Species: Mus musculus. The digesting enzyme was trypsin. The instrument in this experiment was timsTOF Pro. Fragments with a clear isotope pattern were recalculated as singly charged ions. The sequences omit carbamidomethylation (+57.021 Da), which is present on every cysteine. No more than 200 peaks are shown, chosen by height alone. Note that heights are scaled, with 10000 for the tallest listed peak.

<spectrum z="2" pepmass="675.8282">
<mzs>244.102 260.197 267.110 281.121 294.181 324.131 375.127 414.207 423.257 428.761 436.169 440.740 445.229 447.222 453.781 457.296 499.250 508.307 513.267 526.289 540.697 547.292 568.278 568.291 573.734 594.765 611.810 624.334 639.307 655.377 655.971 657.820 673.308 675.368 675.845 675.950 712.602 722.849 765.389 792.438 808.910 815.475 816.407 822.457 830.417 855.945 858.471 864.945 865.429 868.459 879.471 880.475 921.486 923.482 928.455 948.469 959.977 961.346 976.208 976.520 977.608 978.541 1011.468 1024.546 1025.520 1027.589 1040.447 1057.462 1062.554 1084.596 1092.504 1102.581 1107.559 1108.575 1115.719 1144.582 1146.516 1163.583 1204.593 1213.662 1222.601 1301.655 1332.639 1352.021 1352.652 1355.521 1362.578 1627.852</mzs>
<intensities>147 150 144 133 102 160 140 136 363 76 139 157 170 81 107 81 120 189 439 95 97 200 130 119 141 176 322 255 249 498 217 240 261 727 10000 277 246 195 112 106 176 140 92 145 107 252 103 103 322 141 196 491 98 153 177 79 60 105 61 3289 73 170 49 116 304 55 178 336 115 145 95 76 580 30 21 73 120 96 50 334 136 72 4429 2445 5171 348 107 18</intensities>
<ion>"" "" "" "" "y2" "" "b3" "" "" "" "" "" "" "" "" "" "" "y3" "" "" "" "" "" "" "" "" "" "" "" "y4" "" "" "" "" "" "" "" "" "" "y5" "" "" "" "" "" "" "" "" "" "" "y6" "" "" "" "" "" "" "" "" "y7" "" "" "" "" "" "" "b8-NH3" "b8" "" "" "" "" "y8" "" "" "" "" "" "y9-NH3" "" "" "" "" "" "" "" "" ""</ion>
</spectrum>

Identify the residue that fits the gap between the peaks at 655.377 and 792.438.
Peak-to-peak difference 137.061; matches histidine (H), residue mass 137.059.

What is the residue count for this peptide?
10 amino acid residues.

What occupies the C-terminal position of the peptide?
That is lysine (K).

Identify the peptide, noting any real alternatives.
1. ENMPSHFK(+86.04)FK, 90%

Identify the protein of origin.
Phosphatidylinositol 5-phosphate 4-kinase type-2 alpha (Pip4k2a, O70172), residues 82 to 91.

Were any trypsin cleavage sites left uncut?
None present.